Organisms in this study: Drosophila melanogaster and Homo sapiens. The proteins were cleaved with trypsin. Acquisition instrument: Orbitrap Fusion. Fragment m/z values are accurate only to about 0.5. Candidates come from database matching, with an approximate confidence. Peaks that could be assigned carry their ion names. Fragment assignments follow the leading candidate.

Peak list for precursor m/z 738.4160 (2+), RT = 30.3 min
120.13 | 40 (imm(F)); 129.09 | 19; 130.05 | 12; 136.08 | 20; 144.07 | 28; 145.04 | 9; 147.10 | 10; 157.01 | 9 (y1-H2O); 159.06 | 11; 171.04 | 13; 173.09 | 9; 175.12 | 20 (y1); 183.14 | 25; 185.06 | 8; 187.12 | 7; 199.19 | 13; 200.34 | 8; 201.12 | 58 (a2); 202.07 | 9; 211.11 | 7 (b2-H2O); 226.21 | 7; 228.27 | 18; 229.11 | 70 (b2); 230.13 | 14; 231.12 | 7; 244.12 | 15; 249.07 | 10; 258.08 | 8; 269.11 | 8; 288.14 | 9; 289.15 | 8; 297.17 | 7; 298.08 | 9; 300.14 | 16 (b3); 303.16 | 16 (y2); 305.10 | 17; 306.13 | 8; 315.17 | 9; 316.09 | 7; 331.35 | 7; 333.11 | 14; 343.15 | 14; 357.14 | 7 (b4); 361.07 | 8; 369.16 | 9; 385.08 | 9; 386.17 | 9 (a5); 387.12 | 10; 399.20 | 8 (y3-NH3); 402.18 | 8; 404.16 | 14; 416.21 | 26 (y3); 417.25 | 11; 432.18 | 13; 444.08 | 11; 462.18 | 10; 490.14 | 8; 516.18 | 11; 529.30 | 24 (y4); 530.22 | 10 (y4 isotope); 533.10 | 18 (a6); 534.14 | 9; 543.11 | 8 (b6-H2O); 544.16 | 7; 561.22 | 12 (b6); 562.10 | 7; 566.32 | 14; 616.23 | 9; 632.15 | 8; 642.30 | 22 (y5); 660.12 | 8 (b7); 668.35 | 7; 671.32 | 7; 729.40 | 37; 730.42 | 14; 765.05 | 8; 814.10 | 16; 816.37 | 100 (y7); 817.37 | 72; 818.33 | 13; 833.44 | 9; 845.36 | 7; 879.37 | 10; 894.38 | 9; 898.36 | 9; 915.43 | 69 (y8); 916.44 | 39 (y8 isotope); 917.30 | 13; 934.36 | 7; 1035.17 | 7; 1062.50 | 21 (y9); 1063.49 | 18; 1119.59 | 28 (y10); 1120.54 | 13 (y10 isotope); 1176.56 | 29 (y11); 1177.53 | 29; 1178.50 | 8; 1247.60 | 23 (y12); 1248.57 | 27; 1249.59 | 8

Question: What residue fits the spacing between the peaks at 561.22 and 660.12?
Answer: Between the peaks lies a gap of 98.90, matching valine (V), for which the residue mass is 99.07.

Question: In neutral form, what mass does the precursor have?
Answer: Take the m/z, subtract 1.00728, multiply what remains by 2, and you get 1474.817 Da.

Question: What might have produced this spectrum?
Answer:
* VEAGGFVSSLLLQR | 0.99

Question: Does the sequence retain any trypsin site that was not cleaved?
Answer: Zero missed sites.